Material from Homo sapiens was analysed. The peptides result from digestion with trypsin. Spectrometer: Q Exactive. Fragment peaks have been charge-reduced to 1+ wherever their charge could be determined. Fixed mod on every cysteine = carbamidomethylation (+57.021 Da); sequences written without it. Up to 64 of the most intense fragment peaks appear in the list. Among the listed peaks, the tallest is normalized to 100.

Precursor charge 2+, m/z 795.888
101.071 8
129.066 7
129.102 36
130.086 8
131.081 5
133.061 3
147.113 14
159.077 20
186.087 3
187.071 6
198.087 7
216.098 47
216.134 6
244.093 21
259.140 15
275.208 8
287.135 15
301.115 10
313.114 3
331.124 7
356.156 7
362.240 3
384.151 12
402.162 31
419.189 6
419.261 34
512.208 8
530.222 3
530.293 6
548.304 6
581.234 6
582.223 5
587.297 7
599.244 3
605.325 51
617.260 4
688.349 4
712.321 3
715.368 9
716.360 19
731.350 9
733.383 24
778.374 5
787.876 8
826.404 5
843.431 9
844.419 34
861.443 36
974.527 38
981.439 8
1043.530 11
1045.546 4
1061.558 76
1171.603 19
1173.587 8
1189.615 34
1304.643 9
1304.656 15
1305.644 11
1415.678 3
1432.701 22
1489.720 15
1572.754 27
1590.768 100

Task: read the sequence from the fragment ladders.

The precursor sits at m/z 795.888 with charge 2+, so the neutral mass is 1589.761 Da.

y series, reading in from the C-terminus, initial value water plus a proton (19.018):
y1 147.113: +128.095 = K
y2 275.208: +128.095 = K
y3 362.240: +87.032 = S
y4 419.261: +57.021 = G
y5 548.304: +129.043 = E
y6 605.325: +57.021 = G
y7 733.383: +128.058 = Q
y8 861.443: +128.060 = Q
y9 974.527: +113.084 = L/I
y10 1061.558: +87.031 = S
y11 1189.615: +128.057 = Q
y12 1304.643: +115.028 = D
y? 1432.701: +128.058 = perhaps Q, or A + G (order unknown)
y? 1489.720: +57.019 = G
Intact peptide (MH+) less the final y ion: 101.05 = T

The b-ion series, read from the N-terminus, with a start of 1.007 (one proton):
b2 159.077: +158.070 = perhaps A + S, or G + T (order unknown)
b3 216.098: +57.021 = G
b4 287.135: +71.037 = A
b5 402.162: +115.027 = D
b6 530.222: +128.060 = Q

The spectrum is assigned to TGGADQSLQQGEGSKK, calculated mass 1589.765 Da. Note that the steps do not separate L from I.

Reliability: 99%
Fragment ions:
y1 147.113
y2 275.208
y3 362.240
y4 419.261
y5 548.304
y6 605.325
y7 733.383
y8 861.443
y9 974.527
y10 1061.558
y11 1189.615
y12 1304.643
y13 2+ 688.349
y14 1432.701
y15 1489.720
b2 159.077
b3 216.098
b4 287.135
b5 402.162
b6 530.222
y1-H2O 129.102
y1-NH3 130.086
y5-H2O 530.293
y7-H2O 715.368
y7-NH3 716.360
y8-H2O 843.431
y8-NH3 844.419
y11-H2O 1171.603
y14-NH3 1415.678
b3-H2O 198.087
b5-H2O 384.151
b6-H2O 512.208
b7-H2O 599.244
b8-H2O 712.321
a2 131.081
a4 259.140
precursor 1590.768
int GA 129.066
int QG 186.087
int AD 187.071
int SK 216.134
int DQ 244.093
int GGAD 301.115
int DQS-H2O 313.114
int DQS 331.124
Q immonium 101.071
y12 iso1 1305.644